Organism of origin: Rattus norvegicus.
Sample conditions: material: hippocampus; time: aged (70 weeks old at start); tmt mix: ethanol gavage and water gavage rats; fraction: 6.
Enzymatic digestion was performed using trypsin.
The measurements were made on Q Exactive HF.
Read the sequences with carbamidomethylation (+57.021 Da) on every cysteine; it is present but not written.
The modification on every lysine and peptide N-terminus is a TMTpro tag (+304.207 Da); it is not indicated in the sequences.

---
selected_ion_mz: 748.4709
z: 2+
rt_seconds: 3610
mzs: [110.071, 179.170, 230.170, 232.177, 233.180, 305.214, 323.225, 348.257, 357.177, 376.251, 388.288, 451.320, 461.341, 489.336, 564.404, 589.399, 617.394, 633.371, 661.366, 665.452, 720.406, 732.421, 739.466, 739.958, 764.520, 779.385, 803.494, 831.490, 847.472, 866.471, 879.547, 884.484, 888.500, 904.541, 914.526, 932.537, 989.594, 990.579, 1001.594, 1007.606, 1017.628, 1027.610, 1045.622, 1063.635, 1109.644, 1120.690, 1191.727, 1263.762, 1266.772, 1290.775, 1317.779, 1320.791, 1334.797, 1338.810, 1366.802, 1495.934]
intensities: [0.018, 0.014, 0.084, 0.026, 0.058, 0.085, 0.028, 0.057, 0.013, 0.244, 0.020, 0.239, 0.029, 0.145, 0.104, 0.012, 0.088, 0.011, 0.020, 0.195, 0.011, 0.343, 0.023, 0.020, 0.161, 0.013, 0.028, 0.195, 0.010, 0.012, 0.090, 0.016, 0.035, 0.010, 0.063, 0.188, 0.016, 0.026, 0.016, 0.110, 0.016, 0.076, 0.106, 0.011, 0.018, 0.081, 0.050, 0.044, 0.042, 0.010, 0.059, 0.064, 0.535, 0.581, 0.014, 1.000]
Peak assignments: y1 +K 451.320; y2 +I 564.404; y3 +T 665.452; y4 +V 764.520; y5 +D 879.547; y6 +Q 1007.606; y7 +I 1120.690; b1 +A 376.251; b2 +I 489.336; b3 +Q 617.394; b4 +D 732.421; b5 +V 831.490; b6 +T 932.537; b7 +I 1045.622; y6-18 989.594; y6-17 990.579; b6-18 914.526; b7-18 1027.610; a1 348.257; a2 461.341; a3 589.399; a5 803.494; a6 904.541; a7 1017.628; parent-18^2 739.466; parent-17^2 739.958; parent 1495.934; internal IQD 357.177; intact tag 305.214
Assignment: AIQDVTIK
Match probability: 99%
PTMs: only the fixed ones
Elemental formula: C55[13C]14H120N12[15N]4O19
Calculated monoisotopic mass: 1494.9267 Da
Precursor error: +0.4 ppm
Explained intensity: 67%
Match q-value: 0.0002
Precursor neutral mass: 1494.927 Da